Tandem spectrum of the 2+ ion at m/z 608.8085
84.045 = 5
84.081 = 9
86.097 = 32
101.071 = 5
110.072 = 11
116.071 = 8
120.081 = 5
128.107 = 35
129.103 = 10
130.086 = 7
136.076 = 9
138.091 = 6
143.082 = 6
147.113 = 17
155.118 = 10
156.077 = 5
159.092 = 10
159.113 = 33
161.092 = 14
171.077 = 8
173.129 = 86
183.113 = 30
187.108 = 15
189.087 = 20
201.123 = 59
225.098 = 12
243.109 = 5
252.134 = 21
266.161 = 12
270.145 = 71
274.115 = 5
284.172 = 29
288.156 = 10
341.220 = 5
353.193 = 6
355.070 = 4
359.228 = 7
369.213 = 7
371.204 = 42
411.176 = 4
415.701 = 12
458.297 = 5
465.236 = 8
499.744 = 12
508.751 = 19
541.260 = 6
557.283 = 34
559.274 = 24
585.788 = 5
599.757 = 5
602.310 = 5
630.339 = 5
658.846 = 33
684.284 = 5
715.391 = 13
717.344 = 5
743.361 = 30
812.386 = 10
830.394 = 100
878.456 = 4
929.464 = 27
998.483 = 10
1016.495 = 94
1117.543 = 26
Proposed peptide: VTSVSWWSHK
Reliability: 0.99
PTMs: none; Chemical formula: C57H81N15O15; Theoretical neutral mass: 1215.6037 Da; Error: -1.0 ppm; Bonds covered: 9 of 9; From protein: Eukaryotic translation initiation factor 3 subunit B (EIF3B, P55884); Position in protein: 667-676; Protein's organism: Homo sapiens
What each peak is:
K-NH3 immonium	84.081
H immonium	110.072
y1-H2O	129.103
y1-NH3	130.086
y1	147.113
W immonium	159.092
int(SV-CO)	159.113
int(TS-CO)	161.092
int(TS-H2O)	171.077
a2	173.129
b2-H2O	183.113
int(SV)	187.108
int(TS)	189.087
b2	201.123
int(SH)	225.098
y2-H2O	266.161
b3-H2O	270.145
y2	284.172
b3	288.156
y3-H2O	353.193
b4-H2O	369.213
y3	371.204
int(WSH)	411.176
y6++	415.701
y7++	465.236
y8-H2O++	499.744
y8++	508.751
y4	557.283
y9++	559.274
y5	743.361
y6-H2O	812.386
y6	830.394
y7	929.464
y8-H2O	998.483
y8	1016.495
y9	1117.543

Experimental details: This sample is of Homo sapiens origin. Sample conditions: run type: fraction series; strain: Hep3B; material: cells; health: hepatocellular carcinoma; method: Q Exactive, data-dependent LC-MS/MS; fraction: fraction 15. Spectra were acquired by HCD fragmentation.